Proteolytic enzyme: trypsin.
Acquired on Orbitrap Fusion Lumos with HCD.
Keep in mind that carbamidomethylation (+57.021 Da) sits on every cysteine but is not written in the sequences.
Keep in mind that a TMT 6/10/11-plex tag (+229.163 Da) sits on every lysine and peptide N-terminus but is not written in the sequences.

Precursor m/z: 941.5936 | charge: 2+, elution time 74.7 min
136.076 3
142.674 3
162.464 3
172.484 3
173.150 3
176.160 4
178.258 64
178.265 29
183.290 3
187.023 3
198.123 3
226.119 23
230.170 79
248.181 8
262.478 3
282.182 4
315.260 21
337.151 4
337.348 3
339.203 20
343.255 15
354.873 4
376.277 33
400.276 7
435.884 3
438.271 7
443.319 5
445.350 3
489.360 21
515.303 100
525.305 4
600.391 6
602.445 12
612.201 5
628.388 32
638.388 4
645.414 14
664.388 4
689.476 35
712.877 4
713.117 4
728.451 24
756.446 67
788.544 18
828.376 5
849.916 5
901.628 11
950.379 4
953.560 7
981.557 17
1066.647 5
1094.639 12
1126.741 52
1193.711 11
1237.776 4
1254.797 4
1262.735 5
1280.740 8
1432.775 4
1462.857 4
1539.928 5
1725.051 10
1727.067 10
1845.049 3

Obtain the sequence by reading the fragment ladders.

The precursor, m/z 941.5936 with charge state 2+, has neutral mass 1881.173 Da.

y ladder from the C-terminus, baseline water + proton = 19.018:
y1 376.277: +357.259 = K(+229.16)
y2 489.360: +113.083 = L/I
y3 602.445: +113.085 = L/I
y4 689.476: +87.031 = S
y5 788.544: +99.068 = V
y6 901.628: +113.084 = L/I
y8 1126.741: +225.113 = a gap that may be P + Q (this step gives no order)
y9 1254.797: +128.056 = Q
y? 1539.928: +285.131 = a gap that may be E + R, or V + W (this step gives no order)
Last y -> MH+ (whole peptide): 342.25 = L/I with the terminal +229.16

b ladder as read from the N-terminus, with a proton (1.007) as the base:
b1 343.255: +342.248 = L/I with the terminal +229.16
b2 400.276: +57.021 = G
b3 515.303: +115.027 = D
b4 628.388: +113.085 = L/I
b5 756.446: +128.058 = Q
b7 981.557: +225.111 = a gap that may be P + Q (this step gives no order)
b8 1094.639: +113.082 = L/I
b9 1193.711: +99.072 = V
b10 1280.740: +87.029 = S
Subtract the last b ion from the whole peptide (MH+, less water): 583.43 = unidentified residues

What the steps support is LGDLQ[gap 225.111]LVSLLK; they leave the rest open. Read L as L or I.

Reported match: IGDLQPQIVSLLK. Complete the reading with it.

225.111: PQ, 225.111 by calculation
Whole peptide: calculated 1881.170 Da, measured 1881.173.

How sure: 99%
Peak identities: 515.303: b3 | 230.170: tag ion | 756.446: b5 | 1126.741: y8 | 689.476: y4 | 376.277: y1 | 628.388: b4 | 728.451: a5 | 226.119: QP internal | 489.360: y2 | 315.260: a1 | 339.203: LQP internal | 788.544: y5 | 981.557: b7 | 343.255: b1 | 602.445: y3 | 1094.639: b8 | 901.628: y6 | 1193.711: b9 | 1280.740: b10 | 400.276: b2 | 953.560: a7 | 438.271: PQIV internal | 600.391: a4 | 1066.647: a8 | 1262.735: b10-H2O | 1539.928: y12 | 525.305: PQIVS internal | 1254.797: y9 | 638.388: PQIVSL internal | 1237.776: y9-NH3 | 198.123: QP-CO internal